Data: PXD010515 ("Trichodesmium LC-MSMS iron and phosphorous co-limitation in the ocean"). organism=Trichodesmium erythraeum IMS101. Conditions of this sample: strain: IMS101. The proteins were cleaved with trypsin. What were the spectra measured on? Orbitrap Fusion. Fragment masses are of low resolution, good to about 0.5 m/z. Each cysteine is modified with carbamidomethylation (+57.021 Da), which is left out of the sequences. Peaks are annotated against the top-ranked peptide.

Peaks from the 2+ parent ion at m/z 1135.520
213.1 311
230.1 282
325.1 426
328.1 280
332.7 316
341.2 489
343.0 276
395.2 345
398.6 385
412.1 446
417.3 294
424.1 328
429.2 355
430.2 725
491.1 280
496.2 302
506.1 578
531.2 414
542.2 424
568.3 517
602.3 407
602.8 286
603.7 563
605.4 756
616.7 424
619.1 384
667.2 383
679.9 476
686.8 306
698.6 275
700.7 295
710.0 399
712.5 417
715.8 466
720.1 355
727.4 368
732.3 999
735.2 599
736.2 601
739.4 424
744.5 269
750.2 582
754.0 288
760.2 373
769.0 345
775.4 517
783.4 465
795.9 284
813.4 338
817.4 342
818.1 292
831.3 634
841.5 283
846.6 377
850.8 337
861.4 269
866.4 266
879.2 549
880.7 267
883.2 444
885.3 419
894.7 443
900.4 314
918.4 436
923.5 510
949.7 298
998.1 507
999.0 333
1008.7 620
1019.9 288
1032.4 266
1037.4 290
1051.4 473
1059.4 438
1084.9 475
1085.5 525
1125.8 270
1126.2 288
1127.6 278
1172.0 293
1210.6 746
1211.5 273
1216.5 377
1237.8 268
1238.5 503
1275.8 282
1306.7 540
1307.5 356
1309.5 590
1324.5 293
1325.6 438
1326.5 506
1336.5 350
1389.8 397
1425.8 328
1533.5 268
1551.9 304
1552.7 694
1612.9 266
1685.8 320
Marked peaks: 325.1 b3-18, 343.0 b3, 531.2 y5, 619.1 b5, 732.3 y8, 831.3 y9, 918.4 y10, 1032.4 a9, 1210.6 y12, 1211.5 y12 13C, 1324.5 a11, 1325.6 y13, 1552.7 y15
Call: NNNFEVQVDYQ(deam)SVGSGAGVER 80%; NN(deam)NFEVQVDYQSVGSGAGVER 5%; N(deam)NNFEVQVDYQSVGSGAGVER 5%
Taxon: Trichodesmium erythraeum
Measured neutral mass: 2269.025 Da